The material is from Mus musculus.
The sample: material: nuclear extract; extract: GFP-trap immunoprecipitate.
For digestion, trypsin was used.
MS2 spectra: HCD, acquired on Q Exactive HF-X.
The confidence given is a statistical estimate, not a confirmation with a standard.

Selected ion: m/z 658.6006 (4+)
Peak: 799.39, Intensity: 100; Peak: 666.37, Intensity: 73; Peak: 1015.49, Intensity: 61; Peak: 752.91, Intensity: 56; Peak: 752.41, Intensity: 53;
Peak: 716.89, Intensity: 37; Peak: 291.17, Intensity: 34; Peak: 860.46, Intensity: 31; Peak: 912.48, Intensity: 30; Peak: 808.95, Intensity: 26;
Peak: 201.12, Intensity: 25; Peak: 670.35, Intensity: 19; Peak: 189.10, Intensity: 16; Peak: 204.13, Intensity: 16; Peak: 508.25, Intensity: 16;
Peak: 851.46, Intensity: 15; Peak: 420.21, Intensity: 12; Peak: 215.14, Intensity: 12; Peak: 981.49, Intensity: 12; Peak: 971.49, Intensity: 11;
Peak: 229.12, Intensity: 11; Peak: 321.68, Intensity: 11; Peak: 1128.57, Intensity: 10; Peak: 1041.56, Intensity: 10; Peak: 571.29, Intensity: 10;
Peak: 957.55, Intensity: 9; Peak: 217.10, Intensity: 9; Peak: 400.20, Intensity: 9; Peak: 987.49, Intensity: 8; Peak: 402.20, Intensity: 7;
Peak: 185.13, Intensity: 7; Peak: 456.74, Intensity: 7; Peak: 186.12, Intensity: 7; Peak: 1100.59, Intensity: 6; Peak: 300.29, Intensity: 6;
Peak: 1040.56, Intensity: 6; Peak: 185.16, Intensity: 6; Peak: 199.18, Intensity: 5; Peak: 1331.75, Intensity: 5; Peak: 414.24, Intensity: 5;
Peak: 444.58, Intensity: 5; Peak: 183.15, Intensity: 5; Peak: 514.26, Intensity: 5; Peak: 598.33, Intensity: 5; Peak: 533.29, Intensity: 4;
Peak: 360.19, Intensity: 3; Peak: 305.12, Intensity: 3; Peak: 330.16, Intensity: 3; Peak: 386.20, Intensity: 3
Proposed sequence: DLERGVEICIATPGRLIDFLESGK
Match confidence: almost certain, 99%
Monoisotopic mass: 2630.3738 Da
Cleavages seen: 14 of 23
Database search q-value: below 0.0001
From protein: Probable ATP-dependent RNA helicase DDX17 (Ddx17, Q501J6)
Protein's organism: Mus musculus
Precursor neutral mass: 2630.373 Da
Peak annotations: 185.13 [int. IA], 186.12 [y2-H2O], 189.10 [int. IC-CO], 201.12 [a2], 204.13 [y2], 217.10 [int. IC], 229.12 [b2], 291.17 [y3], 330.16 [a3], 400.20 [b7++], 402.20 [y4-H2O], 420.21 [y4], 444.58 [y12+++], 456.74 [b8++], 508.25 [b9++], 514.26 [b4], 533.29 [y5], 571.29 [b5], 666.37 [y12++], 670.35 [b6], 716.89 [y13++], 752.41 [y14++], 752.91 [y14++ 13C], 799.39 [b7], 808.95 [y15++], 851.46 [y16-H2O++], 860.46 [y16++], 912.48 [b8], 987.49 [a9], 1015.49 [b9], 1128.57 [b10]